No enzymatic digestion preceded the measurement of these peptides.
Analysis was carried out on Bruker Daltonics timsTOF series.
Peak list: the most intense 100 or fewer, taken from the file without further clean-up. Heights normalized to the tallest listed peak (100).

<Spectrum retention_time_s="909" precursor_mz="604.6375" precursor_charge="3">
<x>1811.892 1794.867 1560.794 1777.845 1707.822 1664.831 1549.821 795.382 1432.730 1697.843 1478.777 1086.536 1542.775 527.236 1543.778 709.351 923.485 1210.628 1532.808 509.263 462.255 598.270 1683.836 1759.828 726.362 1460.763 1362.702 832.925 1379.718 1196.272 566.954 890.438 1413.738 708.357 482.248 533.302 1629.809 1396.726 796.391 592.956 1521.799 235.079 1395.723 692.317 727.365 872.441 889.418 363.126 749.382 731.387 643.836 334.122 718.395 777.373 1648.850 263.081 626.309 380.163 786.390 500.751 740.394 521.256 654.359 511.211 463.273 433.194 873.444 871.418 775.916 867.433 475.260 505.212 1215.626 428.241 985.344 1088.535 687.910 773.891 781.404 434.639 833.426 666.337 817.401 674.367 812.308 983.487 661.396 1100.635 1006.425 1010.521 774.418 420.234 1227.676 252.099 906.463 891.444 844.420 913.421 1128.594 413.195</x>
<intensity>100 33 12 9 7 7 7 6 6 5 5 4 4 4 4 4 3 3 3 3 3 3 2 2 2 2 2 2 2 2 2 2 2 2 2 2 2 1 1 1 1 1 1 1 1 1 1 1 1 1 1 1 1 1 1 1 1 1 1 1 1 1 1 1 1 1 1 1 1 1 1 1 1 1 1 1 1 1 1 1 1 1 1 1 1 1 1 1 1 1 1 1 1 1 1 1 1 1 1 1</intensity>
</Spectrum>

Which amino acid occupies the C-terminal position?
Glutamate (E).

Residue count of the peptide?
Residue count: 15.

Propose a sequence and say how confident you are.
NHQFAKYKSFKVADE - 0.99

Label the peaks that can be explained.
* 235.079 = b2-NH3
* 263.081 = y2
* 334.122 = y3
* 380.163 = b3
* 413.195 = internal HQF
* 433.194 = y4
* 462.255 = y8++
* 475.260 = internal QFAK
* 500.751 = b8-NH3++
* 509.263 = b8++
* 527.236 = b4
* 598.270 = b5
* 626.309 = b10++
* 708.357 = y6
* 709.351 = b6-NH3
* 726.362 = b6
* 727.365 = b6 iso1
* 731.387 = b12-NH3++
* 777.373 = y7-H2O
* 795.382 = y7
* 796.391 = y7 iso1
* 832.925 = b14++
* 833.426 = b14++ iso1
* 871.418 = b7-H2O
* 889.418 = b7
* 906.463 = y8-NH3
* 923.485 = y8
* 1086.536 = y9
* 1362.702 = b11-NH3
* 1379.718 = b11
* 1432.730 = y12
* 1460.763 = b12-H2O
* 1478.777 = b12
* 1532.808 = b13-NH3
* 1542.775 = y13-H2O
* 1543.778 = y13-H2O iso1
* 1549.821 = b13
* 1560.794 = y13
* 1664.831 = b14
* 1697.843 = y14
* 1811.892 = prec